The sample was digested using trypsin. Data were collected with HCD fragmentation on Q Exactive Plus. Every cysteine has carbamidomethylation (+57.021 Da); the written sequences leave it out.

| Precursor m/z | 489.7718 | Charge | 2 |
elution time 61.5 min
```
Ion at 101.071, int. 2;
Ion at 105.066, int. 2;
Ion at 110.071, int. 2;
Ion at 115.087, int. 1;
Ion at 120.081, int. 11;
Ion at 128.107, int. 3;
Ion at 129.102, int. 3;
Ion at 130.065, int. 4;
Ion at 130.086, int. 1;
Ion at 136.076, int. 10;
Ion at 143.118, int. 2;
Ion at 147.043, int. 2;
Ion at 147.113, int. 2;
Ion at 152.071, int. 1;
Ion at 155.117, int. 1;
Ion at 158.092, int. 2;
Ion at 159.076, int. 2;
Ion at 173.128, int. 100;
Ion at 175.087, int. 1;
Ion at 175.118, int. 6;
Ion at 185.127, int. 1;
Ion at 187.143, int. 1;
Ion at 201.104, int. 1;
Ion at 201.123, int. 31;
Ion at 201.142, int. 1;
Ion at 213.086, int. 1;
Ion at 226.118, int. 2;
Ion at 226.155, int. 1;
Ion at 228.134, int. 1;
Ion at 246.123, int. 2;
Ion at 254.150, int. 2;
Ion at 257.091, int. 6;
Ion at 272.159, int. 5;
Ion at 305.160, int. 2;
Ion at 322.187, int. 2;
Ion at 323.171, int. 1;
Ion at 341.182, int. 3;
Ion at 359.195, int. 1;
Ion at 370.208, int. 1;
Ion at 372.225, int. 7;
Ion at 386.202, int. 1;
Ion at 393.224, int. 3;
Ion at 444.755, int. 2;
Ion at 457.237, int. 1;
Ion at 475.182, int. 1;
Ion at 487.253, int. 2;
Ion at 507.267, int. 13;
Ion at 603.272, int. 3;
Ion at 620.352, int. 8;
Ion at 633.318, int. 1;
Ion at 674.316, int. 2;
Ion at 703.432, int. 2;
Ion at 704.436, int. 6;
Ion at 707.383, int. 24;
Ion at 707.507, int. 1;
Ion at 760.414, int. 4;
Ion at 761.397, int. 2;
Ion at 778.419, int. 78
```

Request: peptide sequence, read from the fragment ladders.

Precursor m/z 489.7718 at 2+ works out to 977.529 Da neutral mass.

y series read C-terminus first; origin at water plus a proton (19.018):
y1 175.118: +156.100 = R
y2 322.187: +147.069 = F
y3 393.224: +71.037 = A
y4 507.267: +114.043 = N
y5 620.352: +113.085 = L/I
y6 707.383: +87.031 = S
y7 778.419: +71.036 = A
Step from the final y ion to the whole peptide (MH+): 200.12 = perhaps L/I + S, or T + V (order unknown)

b ions in order from the N-terminus, measured from a proton (1.007):
b2 201.123: +200.116 = perhaps L/I + S, or T + V (order unknown)
b3 272.159: +71.036 = A
b4 359.195: +87.036 = S

Sequence with mass gaps: <gap 200.116>ASLNAFR. Any L could be I.

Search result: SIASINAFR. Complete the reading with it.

200.116 Da is SI, whose residues add up to 200.116.
Its calculated mass is 977.529 Da, and the precursor gives 977.529.

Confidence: 99%
Fragment matches:
y_1: 175.118
y_2: 322.187
y_3: 393.224
y_4: 507.267
y_5: 620.352
y_6: 707.383
y_7: 778.419
b_2: 201.123
b_3: 272.159
b_4: 359.195
y_1-NH3: 158.092
y_2-NH3: 305.160
y_7-H2O: 760.414
y_7-NH3: 761.397
b_3-H2O: 254.150
b_4-H2O: 341.182
a_2: 173.128
int. AS: 159.076
int. IA: 185.127
int. IN: 228.134
int. ASIN: 386.202
immonium F: 120.081